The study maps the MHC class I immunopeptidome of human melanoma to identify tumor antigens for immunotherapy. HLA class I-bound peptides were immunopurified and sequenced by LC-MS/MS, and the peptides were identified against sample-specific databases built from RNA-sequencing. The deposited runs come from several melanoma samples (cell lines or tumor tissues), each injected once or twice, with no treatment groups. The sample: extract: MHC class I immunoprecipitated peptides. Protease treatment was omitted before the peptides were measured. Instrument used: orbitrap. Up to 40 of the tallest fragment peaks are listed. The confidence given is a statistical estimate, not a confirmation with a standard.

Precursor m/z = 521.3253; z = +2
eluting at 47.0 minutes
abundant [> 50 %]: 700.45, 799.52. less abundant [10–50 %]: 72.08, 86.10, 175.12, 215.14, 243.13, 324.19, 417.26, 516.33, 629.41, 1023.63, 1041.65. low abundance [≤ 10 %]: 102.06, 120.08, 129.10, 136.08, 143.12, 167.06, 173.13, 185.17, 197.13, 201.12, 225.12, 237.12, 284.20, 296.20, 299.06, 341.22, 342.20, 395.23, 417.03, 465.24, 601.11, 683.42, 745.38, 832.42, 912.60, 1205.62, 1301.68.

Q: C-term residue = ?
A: Arginine (R).

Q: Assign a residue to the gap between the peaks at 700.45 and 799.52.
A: For a gap of 99.07, the match is valine (V), with residue mass 99.07.

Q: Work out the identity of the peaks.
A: 72.08 is immonium V, 86.10 is immonium L/I, 102.06 is a1, 175.12 is y1, 215.14 is a2, 225.12 is b2-H2O, 243.13 is b2, 284.20 is int. LVA, 324.19 is b3-H2O, 342.20 is b3, 395.23 is b4-H2O, 417.26 is y3, 516.33 is y4, 629.41 is y5, 683.42 is y6-NH3, 700.45 is y6, 799.52 is y7, 912.60 is y8

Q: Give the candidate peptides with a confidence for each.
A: ELVALVNKR
Assignment confidence: very high

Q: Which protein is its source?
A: EH domain-binding protein 1 (EHBP1, Q8NDI1), residues 1181 to 1189.

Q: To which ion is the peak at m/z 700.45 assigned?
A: m/z 700.45 corresponds to y6, i.e. the last 6 residues (ALVNKR), charge 1+.

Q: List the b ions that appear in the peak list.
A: b2 and b3.